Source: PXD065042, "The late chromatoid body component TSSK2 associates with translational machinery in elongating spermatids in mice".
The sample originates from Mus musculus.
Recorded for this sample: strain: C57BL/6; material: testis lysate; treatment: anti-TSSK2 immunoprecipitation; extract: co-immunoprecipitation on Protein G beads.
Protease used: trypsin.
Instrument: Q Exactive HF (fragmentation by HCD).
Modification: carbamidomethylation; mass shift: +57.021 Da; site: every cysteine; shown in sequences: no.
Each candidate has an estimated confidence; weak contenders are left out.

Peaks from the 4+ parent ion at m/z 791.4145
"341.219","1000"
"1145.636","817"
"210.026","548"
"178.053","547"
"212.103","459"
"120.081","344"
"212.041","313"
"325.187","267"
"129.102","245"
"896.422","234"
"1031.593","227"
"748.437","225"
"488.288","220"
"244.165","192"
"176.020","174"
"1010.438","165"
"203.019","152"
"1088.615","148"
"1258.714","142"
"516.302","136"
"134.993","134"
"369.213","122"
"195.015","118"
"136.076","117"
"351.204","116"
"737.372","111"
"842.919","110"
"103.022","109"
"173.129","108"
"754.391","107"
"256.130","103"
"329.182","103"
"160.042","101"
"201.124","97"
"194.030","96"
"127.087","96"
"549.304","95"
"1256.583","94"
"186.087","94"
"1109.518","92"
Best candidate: GPTIKPCP[Oxidation]PCKCPAPNLLGGPSVFIFPPK
Assignment confidence: 10%
Next best: GPTIKPCPP[Oxidation]CKCPAPNLLGGPSVFIFPPK (prob. 10%); GPTIKPCPPCKCP[Oxidation]APNLLGGPSVFIFPPK (prob. 10%); GPTIKPCPPCKCPAP[Oxidation]NLLGGPSVFIFPPK (prob. 10%); anything else (prob. 60%)
These differ only in where the modification sits.
Fragment ions, assuming the first:
* 244.165 = y_2
* 341.219 = y_3
* 488.288 = y_4
* 748.437 = y_6
* 1031.593 = y_9
* 516.302 = y_9(2+)
* 1088.615 = y_10
* 1145.636 = y_11
* 1258.714 = y_12
* 256.130 = b_3
* 369.213 = b_4
* 754.391 = b_7
* 896.422 = b_16(2+)
* 129.102 = y_1-H2O
* 351.204 = b_4-H2O
* 737.372 = b_7-NH3
* 127.087 = a_2
* 212.103 = int. PN
* 325.187 = int. PNL
* 120.081 = immonium F